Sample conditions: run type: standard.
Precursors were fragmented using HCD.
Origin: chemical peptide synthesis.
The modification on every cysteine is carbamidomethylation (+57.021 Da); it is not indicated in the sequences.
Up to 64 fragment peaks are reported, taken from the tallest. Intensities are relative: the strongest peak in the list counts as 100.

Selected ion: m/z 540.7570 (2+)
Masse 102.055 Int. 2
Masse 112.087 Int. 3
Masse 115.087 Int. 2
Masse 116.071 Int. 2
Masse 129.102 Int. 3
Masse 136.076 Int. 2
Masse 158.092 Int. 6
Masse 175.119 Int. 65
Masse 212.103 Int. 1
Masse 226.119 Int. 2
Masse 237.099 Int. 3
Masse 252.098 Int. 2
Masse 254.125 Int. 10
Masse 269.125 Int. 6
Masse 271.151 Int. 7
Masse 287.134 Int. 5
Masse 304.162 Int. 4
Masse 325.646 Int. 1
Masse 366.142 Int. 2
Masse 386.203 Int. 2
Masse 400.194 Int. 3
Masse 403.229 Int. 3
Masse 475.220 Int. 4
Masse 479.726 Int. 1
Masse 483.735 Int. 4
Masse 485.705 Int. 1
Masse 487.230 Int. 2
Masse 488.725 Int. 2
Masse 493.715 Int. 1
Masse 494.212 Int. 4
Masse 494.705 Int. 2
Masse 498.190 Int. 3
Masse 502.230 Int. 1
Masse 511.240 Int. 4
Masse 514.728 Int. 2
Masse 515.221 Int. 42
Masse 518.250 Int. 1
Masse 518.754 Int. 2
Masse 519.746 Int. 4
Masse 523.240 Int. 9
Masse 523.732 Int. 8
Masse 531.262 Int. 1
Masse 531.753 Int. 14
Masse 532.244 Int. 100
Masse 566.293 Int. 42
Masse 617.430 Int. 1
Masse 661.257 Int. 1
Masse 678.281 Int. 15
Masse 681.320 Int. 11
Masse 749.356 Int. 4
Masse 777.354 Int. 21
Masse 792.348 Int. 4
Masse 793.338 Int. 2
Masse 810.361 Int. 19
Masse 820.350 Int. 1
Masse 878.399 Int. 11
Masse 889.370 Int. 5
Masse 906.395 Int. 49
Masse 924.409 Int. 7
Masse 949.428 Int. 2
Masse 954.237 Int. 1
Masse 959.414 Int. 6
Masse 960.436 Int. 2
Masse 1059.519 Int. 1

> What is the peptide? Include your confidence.
NREDYVER
Estimated probability: 99%

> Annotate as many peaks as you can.
y1 175.119; y2 304.162; y3 403.229; y4 566.293; y5 681.320; y6 810.361; y7++ 483.735; b2 271.151; b3 400.194; b4 515.221; b5 678.281; b6 777.354; b7 906.395; y1-NH3 158.092; y2-NH3 287.134; y3-NH3 386.203; y6-H2O 792.348; y6-NH3 793.338; y7-NH3++ 475.220; b2-NH3 254.125; b4-NH3 498.190; b5-NH3 661.257; b7-NH3 889.370; a6 749.356; a7 878.399; prec-H2O++ 531.753; prec-NH3++ 532.244; E immonium 102.055; R-NH3 immonium 112.087; Y immonium 136.076

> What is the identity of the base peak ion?
Peak at m/z 532.244, assigned prec-NH3++: the whole peptide after loss of ammonia.